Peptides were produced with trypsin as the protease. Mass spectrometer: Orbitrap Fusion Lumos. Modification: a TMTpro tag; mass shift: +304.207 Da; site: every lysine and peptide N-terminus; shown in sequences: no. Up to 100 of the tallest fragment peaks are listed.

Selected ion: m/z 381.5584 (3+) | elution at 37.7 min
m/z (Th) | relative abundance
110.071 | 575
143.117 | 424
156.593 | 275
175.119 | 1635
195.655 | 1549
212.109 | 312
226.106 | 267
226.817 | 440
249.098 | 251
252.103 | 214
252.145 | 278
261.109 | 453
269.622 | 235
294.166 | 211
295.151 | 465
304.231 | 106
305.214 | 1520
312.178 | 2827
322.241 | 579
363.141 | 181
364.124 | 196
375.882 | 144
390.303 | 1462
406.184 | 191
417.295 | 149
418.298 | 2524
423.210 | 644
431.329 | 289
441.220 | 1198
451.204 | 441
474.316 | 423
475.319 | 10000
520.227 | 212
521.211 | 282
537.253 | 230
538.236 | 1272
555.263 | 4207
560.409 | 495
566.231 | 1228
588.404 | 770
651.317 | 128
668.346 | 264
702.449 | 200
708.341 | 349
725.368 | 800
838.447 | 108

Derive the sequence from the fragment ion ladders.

A precursor at m/z 381.5584 with charge 3+ means a neutral mass of 1141.653 Da.

y ions read from the C-terminal end; the starting point is water plus a proton (19.018):
y1 175.119: +156.101 = R
y2 312.178: +137.059 = H
y3 441.220: +129.042 = E
y4 555.263: +114.043 = N
y5 668.346: +113.083 = L/I
y6 725.368: +57.022 = G
What is left from the last y ion to MH+: 417.29 = L/I with the terminal +304.21

The b series goes from the N-terminus, and its starting value is a proton (1.007):
b1 418.298: +417.291 = L/I with the terminal +304.21
b2 475.319: +57.021 = G
b3 588.404: +113.085 = L/I
b4 702.449: +114.045 = N
Step from the last b ion to MH+ less water: 422.20 = a stretch of undetermined residues

This spectrum was matched to IGINEHR, which has a computed mass of 1141.653 Da. The masses do not tell L from I, so that choice is not read from the ladders.

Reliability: confident
Annotation: 175.12 y1, 312.18 y2, 156.59 y2++, 441.22 y3, 555.26 y4, 668.35 y5, 725.37 y6, 418.30 b1, 475.32 b2, 588.40 b3, 702.45 b4, 294.17 y2-H2O, 295.15 y2-NH3, 423.21 y3-H2O, 212.11 y3-H2O++, 537.25 y4-H2O, 538.24 y4-NH3, 269.62 y4-NH3++, 651.32 y5-NH3, 708.34 y6-NH3, 390.30 a1, 560.41 a3, 375.88 parent-NH3+++, 110.07 imm(H), 305.21 intact tag